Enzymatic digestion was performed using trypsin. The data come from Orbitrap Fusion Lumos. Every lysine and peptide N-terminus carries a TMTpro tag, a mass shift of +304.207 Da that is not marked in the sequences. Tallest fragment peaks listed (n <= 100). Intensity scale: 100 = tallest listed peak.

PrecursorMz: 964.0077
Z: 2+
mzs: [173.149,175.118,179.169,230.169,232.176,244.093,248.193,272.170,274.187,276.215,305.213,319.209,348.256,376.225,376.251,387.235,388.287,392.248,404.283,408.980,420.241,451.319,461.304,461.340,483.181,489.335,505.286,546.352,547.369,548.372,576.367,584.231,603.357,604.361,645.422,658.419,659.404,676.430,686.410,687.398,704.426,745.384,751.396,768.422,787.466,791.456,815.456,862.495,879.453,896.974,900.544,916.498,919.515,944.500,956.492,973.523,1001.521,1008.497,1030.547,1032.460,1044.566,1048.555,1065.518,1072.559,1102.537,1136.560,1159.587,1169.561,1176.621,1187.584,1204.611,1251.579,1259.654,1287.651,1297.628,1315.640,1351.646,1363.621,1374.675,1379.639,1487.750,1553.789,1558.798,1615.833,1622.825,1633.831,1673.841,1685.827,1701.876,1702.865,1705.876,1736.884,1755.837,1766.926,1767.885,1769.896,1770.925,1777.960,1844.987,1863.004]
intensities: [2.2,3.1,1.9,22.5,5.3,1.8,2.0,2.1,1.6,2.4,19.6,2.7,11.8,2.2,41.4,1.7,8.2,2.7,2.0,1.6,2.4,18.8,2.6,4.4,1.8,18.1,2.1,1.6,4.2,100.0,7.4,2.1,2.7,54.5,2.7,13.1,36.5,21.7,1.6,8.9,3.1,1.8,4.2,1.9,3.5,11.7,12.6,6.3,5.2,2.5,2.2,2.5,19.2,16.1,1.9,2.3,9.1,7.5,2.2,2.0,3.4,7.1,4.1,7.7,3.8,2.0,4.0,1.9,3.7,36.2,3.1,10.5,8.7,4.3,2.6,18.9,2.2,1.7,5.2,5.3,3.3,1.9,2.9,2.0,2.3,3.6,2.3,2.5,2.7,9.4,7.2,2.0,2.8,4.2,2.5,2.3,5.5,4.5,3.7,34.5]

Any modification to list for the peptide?
Yes, report oxidation on M4.

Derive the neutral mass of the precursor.
Computed: 1926.001 Da. Method: (m/z − 1.00728) × 2.

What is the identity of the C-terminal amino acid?
K (lysine).

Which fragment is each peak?
y1 +K: 451.32
y2 +P: 548.37
y3 +Q: 676.43
y4 +D: 791.46
y5 +A: 862.50
y6 +G: 919.52
y7 +E: 1048.56
y8 +Q: 1176.62
b1 +A: 376.25
b2 +L: 489.34
b3 +D: 604.36
b4 +M[Oxidation]: 751.40
b5 +Q: 879.45
b6 +E: 1008.50
b7 +G: 1065.52
b8 +A: 1136.56
b9 +D: 1251.58
b10 +Q: 1379.64
y3-H2O: 658.42
y3-NH3: 659.40
y7-H2O: 1030.55
y8-NH3: 1159.59
y9-CH4SO: 1259.65
y10-CH4SO: 1374.68
b4-CH4SO: 687.40
b5-CH4SO: 815.46
b6-CH4SO: 944.50
b7-CH4SO: 1001.52
b8-CH4SO: 1072.56
b9-CH4SO: 1187.58
b10-CH4SO: 1315.64
a1: 348.26
a2: 461.34
a3: 576.37
a10: 1351.65
internal DQ: 244.09
tag ion: 305.21

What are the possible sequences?
ALDM[Oxidation]QEGADQPK
Est. probability: 99%

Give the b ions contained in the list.
b1, b2, b3, b4, b5, b6, b7, b8, b9 and b10.

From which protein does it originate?
6-phosphofructo-2-kinase/fructose-2,6-bisphosphatase 2 (Pfkfb2, P70265), residues 500 to 511.

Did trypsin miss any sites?
Missed sites: 0.

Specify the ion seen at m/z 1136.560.
The identity of the m/z 1136.560 peak is b8: the first 8 residues (ALDMQEGA), charge 1+.